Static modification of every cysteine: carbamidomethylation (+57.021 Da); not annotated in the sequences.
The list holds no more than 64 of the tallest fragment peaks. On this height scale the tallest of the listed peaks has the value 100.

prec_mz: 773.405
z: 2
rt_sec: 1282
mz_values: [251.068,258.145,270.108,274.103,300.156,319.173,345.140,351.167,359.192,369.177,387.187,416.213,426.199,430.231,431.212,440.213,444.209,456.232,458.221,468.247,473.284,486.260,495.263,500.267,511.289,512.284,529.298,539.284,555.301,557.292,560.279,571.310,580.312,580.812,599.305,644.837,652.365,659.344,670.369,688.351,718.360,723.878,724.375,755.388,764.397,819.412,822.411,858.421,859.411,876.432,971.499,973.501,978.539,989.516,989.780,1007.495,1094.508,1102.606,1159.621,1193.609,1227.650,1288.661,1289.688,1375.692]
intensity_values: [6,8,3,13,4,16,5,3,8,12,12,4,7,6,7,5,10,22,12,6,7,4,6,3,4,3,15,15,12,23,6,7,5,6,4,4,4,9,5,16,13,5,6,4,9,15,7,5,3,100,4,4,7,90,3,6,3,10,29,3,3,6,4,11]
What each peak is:
876.43  y8
989.52  y9
1159.62  y11
557.29  b6
456.23  y4
319.17  y3
688.35  y13^2
539.28  b6-18
529.30  a6
819.41  y7
718.36  y6
274.10  internal-SEG
387.19  b4
369.18  b4-18
555.30  y5
1375.69  y13
444.21  b5
1102.61  y10
764.40  prec-18^2
258.15  b3
359.19  a4
426.20  b5-18
571.31  y11-18^2
495.26  y9^2
724.38  y14^2 isotope
580.81  y11^2 isotope
1288.66  y12
345.14  internal-ASEG
723.88  y14^2
670.37  b7
580.31  y11^2
858.42  y8-18
486.26  y9-18^2
644.84  y12^2
973.50  b10-18
300.16  internal-EGI
652.37  b7-18
971.50  y9-18
416.21  a5
1227.65  b12
859.41  y8-17
Rank 1: VASEGIIGTYVHSGR
Match probability: 99%
Also possible: none
Modifications: none
Formula: C67H108N20O22
Calculated monoisotopic mass: 1544.7947 Da
Matched intensity: 82%
Cleavages seen: 12 of 14
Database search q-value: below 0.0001
Residues the ladder does not order: S13-R15

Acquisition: The sample was obtained from Myxococcus xanthus. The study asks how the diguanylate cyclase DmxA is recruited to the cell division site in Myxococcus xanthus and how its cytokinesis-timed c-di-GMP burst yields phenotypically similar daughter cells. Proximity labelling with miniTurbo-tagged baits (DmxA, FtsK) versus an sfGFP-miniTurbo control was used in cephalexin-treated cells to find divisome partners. The sample: material: cells; treatment: biotin 100 µM and cephalexin 35 µg/ml; time: 4 h; medium: 1% CTT liquid medium; extract: streptavidin enrichment of biotinylated proteins, on-bead tryptic digest. Proteolysis was carried out with trypsin. How were the spectra acquired? On Orbitrap Exploris 480, using HCD.